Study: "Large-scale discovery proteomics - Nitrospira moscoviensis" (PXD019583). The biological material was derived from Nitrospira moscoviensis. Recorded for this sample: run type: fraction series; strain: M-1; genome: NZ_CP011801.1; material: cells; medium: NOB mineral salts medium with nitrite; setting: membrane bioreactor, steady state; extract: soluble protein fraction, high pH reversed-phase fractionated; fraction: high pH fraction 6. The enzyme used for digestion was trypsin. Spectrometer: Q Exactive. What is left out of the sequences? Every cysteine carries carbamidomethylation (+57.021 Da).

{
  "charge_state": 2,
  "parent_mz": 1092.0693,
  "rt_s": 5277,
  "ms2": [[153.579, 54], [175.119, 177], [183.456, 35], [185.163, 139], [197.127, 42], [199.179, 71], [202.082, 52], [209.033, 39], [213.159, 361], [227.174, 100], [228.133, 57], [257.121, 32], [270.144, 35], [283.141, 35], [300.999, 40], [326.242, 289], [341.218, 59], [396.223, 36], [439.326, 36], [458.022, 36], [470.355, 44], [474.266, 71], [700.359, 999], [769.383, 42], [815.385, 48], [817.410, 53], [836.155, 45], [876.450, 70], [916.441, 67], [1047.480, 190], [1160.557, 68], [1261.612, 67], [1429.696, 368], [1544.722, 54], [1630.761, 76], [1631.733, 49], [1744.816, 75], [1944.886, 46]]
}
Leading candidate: VILINSNPATIMTDPELADR
Certainty: secure, 99%
Other possibilities: -
Theoretical neutral mass: 2182.1304 Da
Precursor mass error: -2.9 ppm
Matched intensity: 83%
Backbone bonds with an ion: 13 of 19
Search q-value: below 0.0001
Protein's organism: Nitrospira moscoviensis
Precursor neutral mass: 2182.124 Da
Fragment matches:
- 700.359: y6
- 1429.696: y13
- 213.159: b2
- 326.242: b3
- 1047.480: y9
- 175.119: y1
- 185.163: a2
- 227.174: int IL
- 1630.761: y15
- 1744.816: y16
- 474.266: y4
- 199.179: int IL-CO
- 1160.557: y10
- 1261.612: y11
- 916.441: y8
- 341.218: int LIN
- 228.133: int IN
- 202.082: int NS
- 815.385: y7
- 439.326: b4
- 283.141: int NPA
- 270.144: int PAT